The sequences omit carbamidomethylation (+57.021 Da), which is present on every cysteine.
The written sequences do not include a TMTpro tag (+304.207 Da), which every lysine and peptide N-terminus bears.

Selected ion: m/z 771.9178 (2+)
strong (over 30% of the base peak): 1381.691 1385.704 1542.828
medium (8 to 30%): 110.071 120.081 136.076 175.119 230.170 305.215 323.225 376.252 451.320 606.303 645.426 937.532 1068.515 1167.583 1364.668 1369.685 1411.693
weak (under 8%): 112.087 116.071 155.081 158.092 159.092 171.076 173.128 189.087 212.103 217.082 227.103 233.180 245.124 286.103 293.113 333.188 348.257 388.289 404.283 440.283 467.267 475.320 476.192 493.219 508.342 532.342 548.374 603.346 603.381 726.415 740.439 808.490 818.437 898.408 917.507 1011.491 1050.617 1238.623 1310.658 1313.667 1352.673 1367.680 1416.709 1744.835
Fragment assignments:
175.119: y_1+
333.188: y_3+
493.219: y_4+
606.303: y_5+
898.408: y_7+
1011.491: y_8+
1068.515: y_9+
1167.583: y_10+
376.252: b_1+
475.320: b_2+
532.342: b_3+
645.426: b_4+
808.490: b_5+
937.532: b_6+
1050.617: b_7+
158.092: y_1-NH3+
245.124: y_2-NH3+
476.192: y_4-NH3+
348.257: a_1+
1542.828: parent+
112.087: imm(R-NH3)
136.076: imm(Y)
305.215: whole tag
ID: AVGLYELCASR (very high, 99%)
Modified residues: only the fixed ones | Elemental formula: C61[13C]7H112N16[15N]2O20S | Calculated monoisotopic mass: 1541.8197 Da | Explained intensity: 36% | Cleavages seen: 9 of 10 | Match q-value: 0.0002 | Residues whose order the peaks leave open: A9-S10

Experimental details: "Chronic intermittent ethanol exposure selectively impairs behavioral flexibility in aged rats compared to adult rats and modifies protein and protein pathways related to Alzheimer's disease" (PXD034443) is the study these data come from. Sample: Rattus norvegicus. The protein sample was treated with trypsin for digestion. MS instrument: Q Exactive HF.